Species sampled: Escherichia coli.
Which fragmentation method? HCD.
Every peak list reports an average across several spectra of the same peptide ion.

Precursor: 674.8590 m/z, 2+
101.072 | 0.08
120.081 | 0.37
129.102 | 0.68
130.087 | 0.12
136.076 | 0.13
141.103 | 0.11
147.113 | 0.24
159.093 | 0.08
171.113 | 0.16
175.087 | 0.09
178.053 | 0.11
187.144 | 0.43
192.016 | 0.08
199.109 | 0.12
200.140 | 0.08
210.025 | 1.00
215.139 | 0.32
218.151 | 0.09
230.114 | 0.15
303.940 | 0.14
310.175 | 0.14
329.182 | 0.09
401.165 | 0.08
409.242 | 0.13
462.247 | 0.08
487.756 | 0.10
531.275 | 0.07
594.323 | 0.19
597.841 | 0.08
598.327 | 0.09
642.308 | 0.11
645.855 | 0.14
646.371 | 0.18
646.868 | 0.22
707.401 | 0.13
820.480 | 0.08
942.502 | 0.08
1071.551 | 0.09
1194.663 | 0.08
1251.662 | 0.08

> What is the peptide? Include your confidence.
* PTDSQIIGQVYK (confidence 99%)

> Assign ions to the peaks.
147.11: y1, 310.18: y2, 409.24: y3, 594.32: y5, 707.40: y6, 820.48: y7, 1251.66: y11, 199.11: b2, 401.17: b4, 642.31: b6, 129.10: y1-18, 130.09: y1-17, 171.11: a2, 329.18: int(SQI), 101.07: immonium Q, 136.08: immonium Y

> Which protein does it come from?
Uncharacterized protein YjeI (yjeI, P0AF70), residues 103 to 114.

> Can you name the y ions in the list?
y1, y2, y3, y5, y6, y7 and y11.

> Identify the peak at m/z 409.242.
Identity of m/z 409.242: y3 - the last 3 residues (VYK), charge 1+.